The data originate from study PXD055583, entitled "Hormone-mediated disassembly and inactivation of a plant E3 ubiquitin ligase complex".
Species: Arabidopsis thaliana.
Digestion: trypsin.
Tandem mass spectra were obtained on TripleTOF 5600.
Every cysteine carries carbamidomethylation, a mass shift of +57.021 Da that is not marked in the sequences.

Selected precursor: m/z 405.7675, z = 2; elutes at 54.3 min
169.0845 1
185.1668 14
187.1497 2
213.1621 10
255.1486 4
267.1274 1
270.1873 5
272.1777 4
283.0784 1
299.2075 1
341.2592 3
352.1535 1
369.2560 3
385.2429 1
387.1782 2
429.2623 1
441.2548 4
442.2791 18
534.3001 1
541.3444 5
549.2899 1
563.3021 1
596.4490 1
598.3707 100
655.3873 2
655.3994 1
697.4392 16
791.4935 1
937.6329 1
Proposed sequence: IVGVGIPR (99%)
Modifications: none
Error: +10.0 ppm
Intensity explained: 88%
Explained peaks: y2 = 272.1777, y4 = 442.2791, y5 = 541.3444, y6 = 598.3707, y7 = 697.4392, b2 = 213.1621, b3 = 270.1873, b4 = 369.2560, y2-NH3 = 255.1486, a2 = 185.1668, a4 = 341.2592